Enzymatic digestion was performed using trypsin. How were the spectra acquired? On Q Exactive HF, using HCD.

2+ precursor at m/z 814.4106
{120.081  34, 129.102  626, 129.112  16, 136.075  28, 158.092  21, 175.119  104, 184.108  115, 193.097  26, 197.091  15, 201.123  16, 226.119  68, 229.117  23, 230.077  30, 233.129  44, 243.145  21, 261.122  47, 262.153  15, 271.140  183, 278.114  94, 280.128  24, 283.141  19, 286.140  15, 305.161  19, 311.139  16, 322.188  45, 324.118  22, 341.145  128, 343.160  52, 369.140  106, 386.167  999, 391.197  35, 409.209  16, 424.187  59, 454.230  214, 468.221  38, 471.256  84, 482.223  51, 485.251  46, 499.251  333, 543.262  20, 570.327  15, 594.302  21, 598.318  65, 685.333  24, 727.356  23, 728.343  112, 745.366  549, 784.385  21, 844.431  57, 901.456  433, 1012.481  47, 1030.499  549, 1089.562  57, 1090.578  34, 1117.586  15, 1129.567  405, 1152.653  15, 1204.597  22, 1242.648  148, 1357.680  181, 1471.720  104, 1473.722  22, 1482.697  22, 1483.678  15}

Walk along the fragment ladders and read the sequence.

Since the precursor at m/z 814.4106 has charge 2+, its neutral mass is 1626.807 Da.

y series read C-terminus first; origin at water plus a proton (19.018):
y1 175.119: +156.101 = R
y2 322.188: +147.069 = F
y3 485.251: +163.063 = Y
y5 745.366: +260.115 = possibly L/I + M(+15.99), or P + Y
y6 844.431: +99.065 = V
y7 901.456: +57.025 = G
y8 1030.499: +129.043 = E
y9 1129.567: +99.068 = V
y10 1242.648: +113.081 = L/I
y11 1357.680: +115.032 = D
y12 1471.720: +114.040 = N
Last y ion to whole peptide (MH+): 156.09 = V with the terminal +57.02

b ions read from the N-terminal end; the starting point is a proton (1.007):
b2 271.140: +270.133 = possibly N + R
b3 386.167: +115.027 = D
b4 499.251: +113.084 = L/I
b5 598.318: +99.067 = V
b6 727.356: +129.038 = E
b7 784.385: +57.029 = G

That gives (cam)-VNDLVEGV<260.115>YFR; these steps do not settle the rest. Leu and Ile weigh the same, so both are written L.

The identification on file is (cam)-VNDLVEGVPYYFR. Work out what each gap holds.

Gap 260.115 -> PY (260.116)
The whole peptide comes to 1626.804 Da, against 1626.807 measured.

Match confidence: 85%
Peak identities:
120.08	imm F
129.10	a1
136.08	imm Y
158.09	y1-NH3
175.12	y1
201.12	internal DL-CO
229.12	internal DL
230.08	internal ND
233.13	internal PY-CO
243.15	a2
261.12	internal PY
271.14	b2
286.14	internal VEG
305.16	y2-NH3
311.14	internal YF
322.19	y2
343.16	internal NDL
369.14	b3-NH3
386.17	b3
424.19	internal PYY
468.22	y3-NH3
471.26	a4
482.22	b4-NH3
485.25	y3
499.25	b4
570.33	a5
598.32	b5
727.36	b6
728.34	y5-NH3
745.37	y5
784.39	b7
844.43	y6
901.46	y7
1012.48	y8-H2O
1030.50	y8
1129.57	y9
1242.65	y10
1357.68	y11
1471.72	y12